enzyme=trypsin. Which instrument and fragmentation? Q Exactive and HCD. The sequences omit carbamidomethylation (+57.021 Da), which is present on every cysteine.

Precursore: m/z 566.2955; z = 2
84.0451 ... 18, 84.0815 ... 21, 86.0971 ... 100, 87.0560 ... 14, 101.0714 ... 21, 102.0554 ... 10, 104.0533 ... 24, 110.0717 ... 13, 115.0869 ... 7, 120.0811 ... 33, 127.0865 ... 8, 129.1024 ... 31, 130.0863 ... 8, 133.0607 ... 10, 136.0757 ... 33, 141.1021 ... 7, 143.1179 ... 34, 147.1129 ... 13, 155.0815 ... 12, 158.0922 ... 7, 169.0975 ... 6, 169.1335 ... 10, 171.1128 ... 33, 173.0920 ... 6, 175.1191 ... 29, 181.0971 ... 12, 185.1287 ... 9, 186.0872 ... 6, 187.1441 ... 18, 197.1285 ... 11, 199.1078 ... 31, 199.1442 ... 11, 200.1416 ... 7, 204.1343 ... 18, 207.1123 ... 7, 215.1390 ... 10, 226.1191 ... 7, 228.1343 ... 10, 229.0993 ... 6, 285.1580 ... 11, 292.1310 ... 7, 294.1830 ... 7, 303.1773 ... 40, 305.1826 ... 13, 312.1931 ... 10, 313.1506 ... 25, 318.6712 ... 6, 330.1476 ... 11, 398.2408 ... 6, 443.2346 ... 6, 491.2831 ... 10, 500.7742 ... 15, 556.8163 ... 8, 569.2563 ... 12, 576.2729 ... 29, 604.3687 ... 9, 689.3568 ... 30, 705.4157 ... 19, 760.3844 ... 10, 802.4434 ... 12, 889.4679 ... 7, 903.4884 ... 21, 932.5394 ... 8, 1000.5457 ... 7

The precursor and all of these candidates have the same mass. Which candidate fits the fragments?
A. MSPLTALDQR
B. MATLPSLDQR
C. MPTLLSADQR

Choice C (MPTLLSADQR). The b and y ions that match come to 4 for A, 4 for B and 11 for C.

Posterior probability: 99%
What each peak is:
immonium Q-NH3 84.0451
immonium L/I 86.0971
immonium Q 101.0714
immonium M 104.0533
y1-NH3 158.0922
y1 175.1191
b2 229.0993
internal-PTL-H2O 294.1830
y2 303.1773
internal-PTL 312.1931
b3 330.1476
b4 443.2346
y9²⁺ 500.7742
y5 576.2729
y6 689.3568
y7 802.4434
y8 903.4884
y9 1000.5457